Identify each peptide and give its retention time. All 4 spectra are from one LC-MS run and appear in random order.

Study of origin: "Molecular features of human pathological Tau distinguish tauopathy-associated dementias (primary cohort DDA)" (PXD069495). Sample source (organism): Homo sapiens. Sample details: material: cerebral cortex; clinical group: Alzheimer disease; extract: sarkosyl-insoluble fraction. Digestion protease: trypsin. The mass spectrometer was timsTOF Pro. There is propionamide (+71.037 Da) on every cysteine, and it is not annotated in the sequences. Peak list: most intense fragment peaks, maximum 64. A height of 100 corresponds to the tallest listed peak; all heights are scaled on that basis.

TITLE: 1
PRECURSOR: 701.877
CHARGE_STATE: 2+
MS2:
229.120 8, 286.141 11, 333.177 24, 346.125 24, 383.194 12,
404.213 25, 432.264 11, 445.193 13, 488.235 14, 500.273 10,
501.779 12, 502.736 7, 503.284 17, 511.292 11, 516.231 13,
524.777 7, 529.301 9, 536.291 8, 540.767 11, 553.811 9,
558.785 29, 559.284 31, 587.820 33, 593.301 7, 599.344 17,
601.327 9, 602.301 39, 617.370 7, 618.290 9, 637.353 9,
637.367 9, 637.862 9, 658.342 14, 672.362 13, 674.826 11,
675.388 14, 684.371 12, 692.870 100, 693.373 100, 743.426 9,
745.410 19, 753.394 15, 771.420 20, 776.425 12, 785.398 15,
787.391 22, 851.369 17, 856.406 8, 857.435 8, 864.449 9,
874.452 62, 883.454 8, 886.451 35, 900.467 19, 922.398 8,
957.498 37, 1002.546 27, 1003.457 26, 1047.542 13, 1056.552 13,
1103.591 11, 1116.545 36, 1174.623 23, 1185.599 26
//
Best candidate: EVATKEELVADAK 99%
Peak identities: 693.373 is precursor-H2O(2+) M+1; 692.870 is precursor-H2O(2+); 874.452 is y8; 587.820 is y11(2+); 1002.546 is y9; 1185.599 is b11; 404.213 is y4; 333.177 is y3; 1174.623 is y11; 787.391 is b7; 900.467 is b8; 745.410 is y7; 503.284 is y5; 599.344 is y6-NH3; 488.235 is int. TKEE; 658.342 is b6; 501.779 is y9(2+); 383.194 is b4-H2O; 1103.591 is y10; 511.292 is b5-H2O; 286.141 is int. VAD; 500.273 is b9(2+); 637.353 is y12(2+); 529.301 is b5; 883.454 is b8-NH3; 857.435 is y8-NH3; 229.120 is b2; 593.301 is b11(2+)
RT: 29.9 min

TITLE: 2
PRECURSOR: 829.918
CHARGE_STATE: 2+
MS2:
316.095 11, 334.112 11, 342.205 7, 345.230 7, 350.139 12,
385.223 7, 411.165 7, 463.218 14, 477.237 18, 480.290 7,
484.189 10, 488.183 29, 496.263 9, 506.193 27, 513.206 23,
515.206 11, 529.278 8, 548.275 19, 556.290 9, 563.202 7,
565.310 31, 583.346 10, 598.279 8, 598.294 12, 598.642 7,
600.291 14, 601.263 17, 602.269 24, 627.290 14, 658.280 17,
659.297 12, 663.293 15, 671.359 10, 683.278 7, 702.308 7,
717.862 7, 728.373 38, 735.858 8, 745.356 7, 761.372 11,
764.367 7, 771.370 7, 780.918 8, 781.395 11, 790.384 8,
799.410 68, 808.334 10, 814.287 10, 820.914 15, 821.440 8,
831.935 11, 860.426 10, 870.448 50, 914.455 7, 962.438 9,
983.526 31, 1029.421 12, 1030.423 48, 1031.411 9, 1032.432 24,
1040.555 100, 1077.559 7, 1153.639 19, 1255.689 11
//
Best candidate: DSMATLGLAAYGYGIR 99%
Peak identities: 1040.555 is y10; 799.410 is y7; 870.448 is y8; 728.373 is y6; 983.526 is y9; 565.310 is y5; 488.183 is b5-H2O; 506.193 is b5; 1153.639 is y11; 601.263 is b6-H2O; 658.280 is b7-H2O; 820.914 is precursor-H2O(2+); 316.095 is b3-H2O; 334.112 is b3; 860.426 is b9; 771.370 is b8-H2O; 345.230 is y3
RT: 82.2 min

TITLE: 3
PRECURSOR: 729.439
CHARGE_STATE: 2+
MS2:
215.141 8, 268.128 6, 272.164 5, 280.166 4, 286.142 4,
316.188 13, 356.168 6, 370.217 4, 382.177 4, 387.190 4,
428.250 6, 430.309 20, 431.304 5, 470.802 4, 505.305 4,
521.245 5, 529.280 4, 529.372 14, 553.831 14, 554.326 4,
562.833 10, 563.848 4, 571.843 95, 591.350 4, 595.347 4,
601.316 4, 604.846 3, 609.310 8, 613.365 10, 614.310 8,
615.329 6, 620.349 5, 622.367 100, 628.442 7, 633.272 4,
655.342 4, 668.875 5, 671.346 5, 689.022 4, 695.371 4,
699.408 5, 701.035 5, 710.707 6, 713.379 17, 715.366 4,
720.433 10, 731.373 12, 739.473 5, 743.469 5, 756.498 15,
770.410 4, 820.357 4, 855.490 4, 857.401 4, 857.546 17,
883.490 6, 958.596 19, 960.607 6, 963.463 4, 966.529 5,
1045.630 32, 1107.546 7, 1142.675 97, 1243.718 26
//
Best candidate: TITPSTTQVVGILK 99%
Peak identities: 622.367 is y12(2+); 1142.675 is y11; 571.843 is y11(2+); 1045.630 is y10; 1243.718 is y12; 430.309 is y4; 958.596 is y9; 857.546 is y8; 756.498 is y7; 529.372 is y5; 316.188 is b3; 562.833 is y11-H2O(2+); 720.433 is precursor-H2O(2+); 613.365 is y12-H2O(2+); 215.141 is b2; 628.442 is y6; 428.250 is int. TQVV; 268.128 is int. TPS-H2O; 739.473 is y7-NH3; 470.802 is y9-H2O(2+); 601.316 is b6; 286.142 is int. TPS; 387.190 is int. TPST
RT: 64.4 min

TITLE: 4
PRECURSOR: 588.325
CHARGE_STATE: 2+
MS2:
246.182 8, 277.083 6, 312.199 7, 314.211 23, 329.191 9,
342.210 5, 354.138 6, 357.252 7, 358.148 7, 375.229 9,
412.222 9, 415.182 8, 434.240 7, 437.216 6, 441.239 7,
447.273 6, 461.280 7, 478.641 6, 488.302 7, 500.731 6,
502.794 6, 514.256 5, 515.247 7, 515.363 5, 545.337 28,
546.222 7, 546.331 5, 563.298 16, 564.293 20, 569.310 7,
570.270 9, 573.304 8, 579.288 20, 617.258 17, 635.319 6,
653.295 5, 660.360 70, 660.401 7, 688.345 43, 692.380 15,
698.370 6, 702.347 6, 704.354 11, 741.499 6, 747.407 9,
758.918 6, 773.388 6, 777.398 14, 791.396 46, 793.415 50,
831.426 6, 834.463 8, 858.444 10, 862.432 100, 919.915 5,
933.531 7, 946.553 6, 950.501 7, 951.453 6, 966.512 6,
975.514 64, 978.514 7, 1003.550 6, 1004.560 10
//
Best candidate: TVIAMN(+0.98)GIEVK 99%
Peak identities: 862.432 is y8; 660.360 is y6; 975.514 is y9; 791.396 is y7; 688.345 is b7; 545.337 is y5; 314.211 is b3; 375.229 is y3; 415.182 is int. N(+0.98)GIE; 246.182 is y2; 488.302 is y4; 773.388 is y7-H2O
RT: 55.5 min